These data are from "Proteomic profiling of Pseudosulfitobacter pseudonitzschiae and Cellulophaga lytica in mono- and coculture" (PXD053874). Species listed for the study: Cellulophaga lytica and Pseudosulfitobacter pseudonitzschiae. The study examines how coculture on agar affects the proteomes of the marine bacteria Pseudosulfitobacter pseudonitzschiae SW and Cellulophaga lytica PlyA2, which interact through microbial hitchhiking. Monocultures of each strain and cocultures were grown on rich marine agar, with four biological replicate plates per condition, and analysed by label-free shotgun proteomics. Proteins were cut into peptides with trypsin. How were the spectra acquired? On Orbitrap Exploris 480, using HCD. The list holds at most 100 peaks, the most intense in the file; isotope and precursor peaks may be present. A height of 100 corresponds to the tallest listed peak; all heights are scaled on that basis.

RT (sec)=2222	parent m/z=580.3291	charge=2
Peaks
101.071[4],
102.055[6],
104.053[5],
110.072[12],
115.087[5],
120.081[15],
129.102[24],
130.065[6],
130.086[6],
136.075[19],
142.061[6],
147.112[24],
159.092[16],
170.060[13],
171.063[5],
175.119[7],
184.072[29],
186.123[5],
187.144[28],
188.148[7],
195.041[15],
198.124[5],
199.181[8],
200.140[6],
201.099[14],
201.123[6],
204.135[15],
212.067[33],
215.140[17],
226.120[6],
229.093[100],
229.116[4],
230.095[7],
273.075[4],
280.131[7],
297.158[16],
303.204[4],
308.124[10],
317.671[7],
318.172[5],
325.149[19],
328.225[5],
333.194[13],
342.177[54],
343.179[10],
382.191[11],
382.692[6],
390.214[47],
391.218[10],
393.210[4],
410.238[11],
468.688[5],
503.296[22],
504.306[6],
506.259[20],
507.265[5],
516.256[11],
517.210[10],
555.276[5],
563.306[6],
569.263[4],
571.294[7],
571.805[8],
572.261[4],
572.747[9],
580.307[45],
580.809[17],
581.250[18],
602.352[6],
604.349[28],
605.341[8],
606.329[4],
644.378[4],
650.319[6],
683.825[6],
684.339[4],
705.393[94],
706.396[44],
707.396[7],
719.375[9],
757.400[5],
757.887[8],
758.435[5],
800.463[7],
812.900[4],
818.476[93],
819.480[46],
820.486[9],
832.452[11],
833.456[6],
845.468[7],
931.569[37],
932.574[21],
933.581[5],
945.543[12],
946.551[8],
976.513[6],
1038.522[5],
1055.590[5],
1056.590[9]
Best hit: NNLLTTIGWK (prob. 0.99)
Modified residues: none
Calculated monoisotopic mass: 1158.6397 Da
Precursor mass error: +3.4 ppm
Matched intensity: 58%
Cleavages seen: 8 of 9
Source protein: Glycerol kinase (glpK, F0RCE6)
Position in protein: 282-291
Organism: Cellulophaga lytica
Assigned peaks: 129.102 [y_1-H2O], 130.086 [y_1-NH3], 147.112 [y_1], 159.092 [imm W], 187.144 [LT-CO internal], 188.148 [LT-CO internal isotope], 201.099 [a_2], 212.067 [b_2-NH3], 215.140 [LT internal], 229.093 [b_2], 230.095 [b_2 isotope], 325.149 [b_3-NH3], 328.225 [LLT internal], 333.194 [y_2], 342.177 [b_3], 343.179 [b_3 isotope], 390.214 [y_3], 391.218 [y_3 isotope], 503.296 [y_4], 604.349 [y_5], 705.393 [y_6], 706.396 [y_6 isotope], 707.396 [y_6 2nd isotope], 800.463 [y_7-H2O], 818.476 [y_7], 819.480 [y_7 isotope], 820.486 [y_7 2nd isotope], 931.569 [y_8], 932.574 [y_8 isotope], 933.581 [y_8 2nd isotope]